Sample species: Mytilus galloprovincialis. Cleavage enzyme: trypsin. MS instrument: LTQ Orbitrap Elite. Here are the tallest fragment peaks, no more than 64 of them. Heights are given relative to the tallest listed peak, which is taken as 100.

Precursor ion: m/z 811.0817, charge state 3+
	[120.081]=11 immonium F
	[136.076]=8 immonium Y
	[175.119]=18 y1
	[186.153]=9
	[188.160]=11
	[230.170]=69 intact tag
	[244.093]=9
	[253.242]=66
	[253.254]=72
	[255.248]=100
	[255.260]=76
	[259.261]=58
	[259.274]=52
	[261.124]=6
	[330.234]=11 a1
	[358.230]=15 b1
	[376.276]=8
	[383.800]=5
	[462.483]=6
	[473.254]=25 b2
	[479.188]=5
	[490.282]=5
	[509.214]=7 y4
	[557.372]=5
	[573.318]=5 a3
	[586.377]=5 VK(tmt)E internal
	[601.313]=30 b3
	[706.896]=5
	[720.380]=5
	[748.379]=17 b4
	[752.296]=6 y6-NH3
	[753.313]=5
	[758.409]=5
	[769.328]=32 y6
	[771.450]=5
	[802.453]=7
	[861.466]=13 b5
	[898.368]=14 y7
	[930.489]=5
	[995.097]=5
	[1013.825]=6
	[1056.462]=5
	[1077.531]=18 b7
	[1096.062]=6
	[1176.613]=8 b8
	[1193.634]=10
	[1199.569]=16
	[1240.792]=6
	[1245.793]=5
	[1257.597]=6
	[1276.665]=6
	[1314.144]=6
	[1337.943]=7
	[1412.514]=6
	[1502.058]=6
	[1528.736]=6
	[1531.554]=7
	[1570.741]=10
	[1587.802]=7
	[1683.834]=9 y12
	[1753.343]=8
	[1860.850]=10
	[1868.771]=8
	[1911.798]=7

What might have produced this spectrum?
(tmt)-QDQFITDVK(tmt)EPYSC(cam)SR
Confidence: almost certain